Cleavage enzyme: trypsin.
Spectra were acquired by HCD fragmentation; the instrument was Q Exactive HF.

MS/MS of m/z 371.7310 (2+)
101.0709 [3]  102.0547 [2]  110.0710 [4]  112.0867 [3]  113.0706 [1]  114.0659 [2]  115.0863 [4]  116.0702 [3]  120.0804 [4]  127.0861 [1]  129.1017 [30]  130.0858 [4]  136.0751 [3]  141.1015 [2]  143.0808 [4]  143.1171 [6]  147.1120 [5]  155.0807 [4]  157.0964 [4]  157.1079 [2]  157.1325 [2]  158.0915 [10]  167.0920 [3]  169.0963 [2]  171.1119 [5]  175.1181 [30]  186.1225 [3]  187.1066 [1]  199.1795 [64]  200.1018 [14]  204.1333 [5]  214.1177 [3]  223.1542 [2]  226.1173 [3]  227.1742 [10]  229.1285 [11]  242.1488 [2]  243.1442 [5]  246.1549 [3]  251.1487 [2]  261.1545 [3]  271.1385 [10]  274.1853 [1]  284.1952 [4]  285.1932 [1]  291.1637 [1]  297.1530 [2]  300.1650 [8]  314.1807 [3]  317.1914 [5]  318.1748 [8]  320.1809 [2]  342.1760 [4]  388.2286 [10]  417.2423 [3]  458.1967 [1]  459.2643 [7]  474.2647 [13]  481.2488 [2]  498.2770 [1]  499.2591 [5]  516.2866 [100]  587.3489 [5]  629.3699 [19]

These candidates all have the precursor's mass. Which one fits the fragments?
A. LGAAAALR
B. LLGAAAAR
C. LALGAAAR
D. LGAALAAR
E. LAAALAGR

B, which is LLGAAAAR. In terms of matched b and y ions, the counts are 4 for A, 9 for B, 5 for C, 6 for D and 2 for E.

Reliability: 0.99
Assigned peaks:
175.12	y1
246.15	y2
317.19	y3
388.23	y4
459.26	y5
516.29	y6
629.37	y7
227.17	b2
284.20	b3
157.11	y1-H2O
158.09	y1-NH3
229.13	y2-NH3
300.17	y3-NH3
499.26	y6-NH3
199.18	a2
115.09	int AA-CO
143.08	int AA
143.12	int LG-CO
171.11	int LG
200.10	int GAA
214.12	int AAA
242.15	int LGA
271.14	int GAAA
112.09	Imm-R-NH3